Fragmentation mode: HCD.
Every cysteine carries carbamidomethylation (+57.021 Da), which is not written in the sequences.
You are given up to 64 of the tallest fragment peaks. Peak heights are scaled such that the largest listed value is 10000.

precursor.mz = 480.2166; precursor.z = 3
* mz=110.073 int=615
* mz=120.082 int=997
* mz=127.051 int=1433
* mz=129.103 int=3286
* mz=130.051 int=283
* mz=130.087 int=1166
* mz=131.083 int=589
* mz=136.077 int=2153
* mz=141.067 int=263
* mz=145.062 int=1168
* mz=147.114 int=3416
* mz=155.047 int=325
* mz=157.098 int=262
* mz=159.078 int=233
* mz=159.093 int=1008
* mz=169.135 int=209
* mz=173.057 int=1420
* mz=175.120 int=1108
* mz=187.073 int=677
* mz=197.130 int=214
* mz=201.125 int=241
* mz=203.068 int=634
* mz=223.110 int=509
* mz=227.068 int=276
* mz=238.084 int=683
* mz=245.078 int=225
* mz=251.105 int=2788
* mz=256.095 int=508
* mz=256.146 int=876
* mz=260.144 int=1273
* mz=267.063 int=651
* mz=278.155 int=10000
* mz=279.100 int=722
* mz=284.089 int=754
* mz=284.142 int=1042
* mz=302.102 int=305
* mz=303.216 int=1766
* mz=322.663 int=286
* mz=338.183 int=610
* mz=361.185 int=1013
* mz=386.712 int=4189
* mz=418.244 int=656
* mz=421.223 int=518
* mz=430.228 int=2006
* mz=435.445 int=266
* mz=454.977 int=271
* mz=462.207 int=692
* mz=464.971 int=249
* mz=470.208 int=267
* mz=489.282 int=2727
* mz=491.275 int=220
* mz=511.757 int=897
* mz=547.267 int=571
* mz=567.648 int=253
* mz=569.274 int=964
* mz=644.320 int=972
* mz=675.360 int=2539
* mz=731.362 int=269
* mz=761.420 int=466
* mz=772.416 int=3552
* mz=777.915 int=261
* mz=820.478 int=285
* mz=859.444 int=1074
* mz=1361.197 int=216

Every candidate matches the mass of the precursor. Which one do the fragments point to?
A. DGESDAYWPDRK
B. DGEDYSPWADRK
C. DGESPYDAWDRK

DGEDYSPWADRK, option B. Ion types: b and y; matched: 6 for A, 14 for B and 8 for C.

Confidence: 0.99
Fragment matches: 386.712: y6++ | 772.416: y6 | 147.114: y1 | 129.103: y1-H2O | 251.105: int(YS) | 489.282: y4 | 675.360: y5 | 136.077: imm(Y) | 430.228: y7++ | 303.216: y2 | 173.057: b2 | 145.062: a2 | 130.087: y1-NH3 | 859.444: y7 | 284.142: int(PW) | 159.093: imm(W) | 569.274: y9++ | 511.757: y8++ | 256.146: int(PW-CO) | 284.089: b3-H2O | 279.100: int(DY) | 187.073: int(GE) | 418.244: y3 | 338.183: y5++ | 421.223: y7-H2O++ | 223.110: int(YS-CO) | 155.047: b2-H2O | 302.102: b3 | 227.068: int(ED-H2O) | 470.208: int(PWAD) | 159.078: int(GE-CO) | 245.078: int(ED)